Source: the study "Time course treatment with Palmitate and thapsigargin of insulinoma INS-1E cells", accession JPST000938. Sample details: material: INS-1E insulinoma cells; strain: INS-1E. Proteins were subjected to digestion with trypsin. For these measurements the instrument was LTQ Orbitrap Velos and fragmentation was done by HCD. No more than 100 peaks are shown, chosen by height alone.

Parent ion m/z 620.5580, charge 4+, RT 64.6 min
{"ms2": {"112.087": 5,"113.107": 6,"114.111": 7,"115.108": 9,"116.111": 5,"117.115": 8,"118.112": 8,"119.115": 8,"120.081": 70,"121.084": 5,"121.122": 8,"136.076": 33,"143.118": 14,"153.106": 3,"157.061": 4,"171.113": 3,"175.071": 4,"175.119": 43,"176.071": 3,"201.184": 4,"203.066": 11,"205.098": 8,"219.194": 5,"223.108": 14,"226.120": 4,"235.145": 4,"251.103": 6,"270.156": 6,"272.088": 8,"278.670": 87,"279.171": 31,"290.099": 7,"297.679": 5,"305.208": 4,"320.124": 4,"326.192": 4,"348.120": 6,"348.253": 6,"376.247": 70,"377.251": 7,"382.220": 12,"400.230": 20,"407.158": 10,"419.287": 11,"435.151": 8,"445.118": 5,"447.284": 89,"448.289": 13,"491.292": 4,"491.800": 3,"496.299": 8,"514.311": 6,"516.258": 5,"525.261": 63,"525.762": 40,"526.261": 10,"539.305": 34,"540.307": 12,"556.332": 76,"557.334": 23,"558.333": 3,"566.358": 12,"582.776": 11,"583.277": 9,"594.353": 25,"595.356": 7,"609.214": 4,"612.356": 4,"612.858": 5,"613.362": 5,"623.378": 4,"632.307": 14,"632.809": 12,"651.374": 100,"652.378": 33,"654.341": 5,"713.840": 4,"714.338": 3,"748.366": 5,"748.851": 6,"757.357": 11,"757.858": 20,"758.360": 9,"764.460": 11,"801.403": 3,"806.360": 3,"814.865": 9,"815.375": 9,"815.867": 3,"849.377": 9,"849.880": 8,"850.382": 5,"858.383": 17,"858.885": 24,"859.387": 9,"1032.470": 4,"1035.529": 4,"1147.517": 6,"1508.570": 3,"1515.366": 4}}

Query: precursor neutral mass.
The value is 2478.203 Da, the product of (m/z − 1.00728) and 4.

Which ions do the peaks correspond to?
- imm R-NH3, 112.09
- reporter ion, 113.11
- reporter ion, 114.11
- reporter ion, 115.11
- reporter ion, 116.11
- reporter ion, 117.12
- reporter ion, 118.11
- reporter ion, 119.12
- reporter ion, 121.12
- imm Y, 136.08
- int(GI-CO), 143.12
- int(SS-H2O), 157.06
- int(GI), 171.11
- int(SS), 175.07
- y1, 175.12
- int(SD), 203.07
- int(FG), 205.10
- int(SY-CO), 223.11
- int(PQ), 226.12
- int(SY), 251.10
- y4-NH3++, 270.16
- int(SDS-H2O), 272.09
- y4++, 278.67
- y4++ M+1, 279.17
- int(SDS), 290.10
- whole tag, 305.21
- a1, 348.25
- b1, 376.25
- b1 M+1, 377.25
- int(PQR), 382.22
- a2, 419.29
- b2, 447.28
- b2 M+1, 448.29
- y9-H2O++, 516.26
- y9++, 525.26
- y9++ M+1, 525.76
- y9++ M+2, 526.26
- y4-NH3, 539.31
- y4-NH3 M+1, 540.31
- y4, 556.33
- y4 M+1, 557.33
- y4 M+2, 558.33
- a3, 566.36
- y10++, 582.78
- y10++ M+1, 583.28
- b3, 594.35
- b3 M+1, 595.36
- a4, 623.38
- y11++, 632.31
- y11++ M+1, 632.81
- b4, 651.37
- b4 M+1, 652.38
- y5-NH3, 654.34
- y12++, 713.84
- y12++ M+1, 714.34
- y13-NH3++, 748.85
- y13++, 757.36
- y13++ M+1, 757.86
- y13++ M+2, 758.36
- b5, 764.46
- y6-NH3, 801.40
- y14-NH3++, 806.36
- y14++, 814.87
- y14++ M+1, 815.38
- y14++ M+2, 815.87
- y15-H2O++, 849.38
- y15-H2O++ M+1, 849.88
- y15-H2O++ M+2, 850.38
- y15++, 858.38
- y15++ M+1, 858.89
- y15++ M+2, 859.39
- y9-NH3, 1032.47
- b8-H2O, 1035.53
- y10-NH3, 1147.52

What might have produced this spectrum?
[+304.2054]-AAFGISDSYVDGSSFDPQRR
How sure: 99%

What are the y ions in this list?
y1, y4, y9, y10, y11, y12, y13, y14 and y15.

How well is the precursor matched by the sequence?
Theoretical m/z 620.5593; mass error -2.1 ppm.

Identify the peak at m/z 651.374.
m/z 651.374: b4, the first 4 residues (AAFG), charge 1+.